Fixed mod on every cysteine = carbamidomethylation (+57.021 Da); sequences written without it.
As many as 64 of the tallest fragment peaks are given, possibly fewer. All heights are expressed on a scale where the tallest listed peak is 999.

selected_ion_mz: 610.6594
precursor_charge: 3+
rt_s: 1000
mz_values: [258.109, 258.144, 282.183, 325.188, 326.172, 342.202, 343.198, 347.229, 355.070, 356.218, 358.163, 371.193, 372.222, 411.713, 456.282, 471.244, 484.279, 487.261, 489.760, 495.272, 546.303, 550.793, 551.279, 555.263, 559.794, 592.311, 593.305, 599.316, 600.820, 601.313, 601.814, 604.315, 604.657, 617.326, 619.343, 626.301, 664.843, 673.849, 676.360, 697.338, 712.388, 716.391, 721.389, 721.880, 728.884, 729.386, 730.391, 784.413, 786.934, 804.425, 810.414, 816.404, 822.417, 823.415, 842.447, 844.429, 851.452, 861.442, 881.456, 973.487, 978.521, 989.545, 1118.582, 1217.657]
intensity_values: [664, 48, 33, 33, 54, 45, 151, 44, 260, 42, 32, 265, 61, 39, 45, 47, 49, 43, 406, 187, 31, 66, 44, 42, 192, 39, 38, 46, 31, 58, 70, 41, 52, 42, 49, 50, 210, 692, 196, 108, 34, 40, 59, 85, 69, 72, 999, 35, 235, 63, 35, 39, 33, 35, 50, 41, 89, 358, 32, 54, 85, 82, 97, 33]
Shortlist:
#1 GAEIIEVEKGQGGSGATVK (confidence 0.99)
Molecular formula: C77H132N22O29
Theoretical neutral mass: 1828.9531 Da
Error: +1.8 ppm
Explained intensity: 72%
Bond coverage: 12 of 18
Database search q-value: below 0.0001
Organism: Myxococcus xanthus
Order taken from the database: G1-A2, G13-A16, T17-K19
Interpreted peaks: 347.229 y3, 619.343 y7, 676.360 y8, 804.425 y9, 861.442 y10, 989.545 y11, 495.272 y11 2+, 1118.582 y12, 559.794 y12 2+, 1217.657 y13, 673.849 y14 2+, 730.391 y15 2+, 786.934 y16 2+, 851.452 y17 2+, 258.109 b3, 371.193 b4, 484.279 b5, 712.388 b7, 550.793 y12-H2O 2+, 551.279 y12-NH3 2+, 600.820 y13-NH3 2+, 664.843 y14-H2O 2+, 721.389 y15-H2O 2+, 721.880 y15-NH3 2+, 823.415 b8-H2O, 343.198 a4, 456.282 a5, 604.657 parent-H2O 3+, 258.144 int. EK, 342.202 int. IEV, 356.218 int. EII, 358.163 int. EVE, 471.244 int. IEVE

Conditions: Organism: Myxococcus xanthus DK 1622. Proteins were subjected to digestion with trypsin. The fragmentation method was HCD, and the measurements were made on Orbitrap Exploris 480.